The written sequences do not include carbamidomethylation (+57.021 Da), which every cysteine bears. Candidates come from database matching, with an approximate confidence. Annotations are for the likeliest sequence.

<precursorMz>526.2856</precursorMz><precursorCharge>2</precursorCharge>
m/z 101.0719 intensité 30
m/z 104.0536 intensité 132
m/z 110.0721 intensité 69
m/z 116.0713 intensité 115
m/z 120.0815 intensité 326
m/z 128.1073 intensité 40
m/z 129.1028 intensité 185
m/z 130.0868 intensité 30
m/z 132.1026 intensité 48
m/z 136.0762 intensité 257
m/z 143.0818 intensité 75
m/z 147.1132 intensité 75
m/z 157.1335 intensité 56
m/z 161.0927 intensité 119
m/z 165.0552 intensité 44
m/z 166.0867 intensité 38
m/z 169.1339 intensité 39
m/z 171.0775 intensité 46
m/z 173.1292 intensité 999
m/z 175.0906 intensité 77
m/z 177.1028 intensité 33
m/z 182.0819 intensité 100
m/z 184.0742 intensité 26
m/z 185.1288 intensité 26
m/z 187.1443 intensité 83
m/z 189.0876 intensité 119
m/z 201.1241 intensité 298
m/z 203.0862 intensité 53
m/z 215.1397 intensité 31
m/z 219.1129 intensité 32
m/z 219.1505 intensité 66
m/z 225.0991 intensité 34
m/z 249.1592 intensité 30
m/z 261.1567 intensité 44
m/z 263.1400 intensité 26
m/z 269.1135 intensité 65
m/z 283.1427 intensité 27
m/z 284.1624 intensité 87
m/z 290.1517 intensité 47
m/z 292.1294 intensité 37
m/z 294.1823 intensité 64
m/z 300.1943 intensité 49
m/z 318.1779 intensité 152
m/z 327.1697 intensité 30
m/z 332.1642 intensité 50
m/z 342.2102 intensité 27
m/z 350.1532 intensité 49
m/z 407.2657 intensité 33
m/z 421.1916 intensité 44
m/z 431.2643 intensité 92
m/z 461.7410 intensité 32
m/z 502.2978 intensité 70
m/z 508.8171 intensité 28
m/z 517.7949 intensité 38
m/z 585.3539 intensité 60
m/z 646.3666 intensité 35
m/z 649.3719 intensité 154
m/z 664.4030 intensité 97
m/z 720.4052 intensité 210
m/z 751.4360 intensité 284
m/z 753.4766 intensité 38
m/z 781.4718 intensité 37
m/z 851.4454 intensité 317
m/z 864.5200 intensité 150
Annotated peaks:
147.11,y(1)+ +K
261.16,y(2)+ +N
318.18,y(3)+ +G
431.26,y(4)+ +I
502.30,y(5)+ +A
649.37,y(6)+ +F
720.41,y(7)+ +A
851.45,y(8)+ +M
201.12,b(2)+ +SI
332.16,b(3)+ +M
129.10,y(1)-H2O+
130.09,y(1)-NH3+
173.13,a(2)+
157.13,internal AI-CO
175.09,internal MA-CO
185.13,internal AI
203.09,internal MA
219.11,internal AF
290.15,internal AFA
350.15,internal MAF
421.19,internal MAFA
104.05,imm. M
120.08,imm. F
Possible sequences:
1) SIMAFAIGNK (very high, 99%)
Modified residues: none; Chemical formula: C47H78N12O13S; Precursor mass error: +3.3 ppm; Explained intensity: 57%; Protein match: Collagen alpha-3(VI) chain (COL6A3, P12111); Organism: Homo sapiens; Order not fixed by the main ion series: S1-I2

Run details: The sample under study is from Homo sapiens. Experimental condition: material: cells; extract: HLA class I bound peptides (immunoprecipitation); method: Q Exactive. Fragmentation: HCD.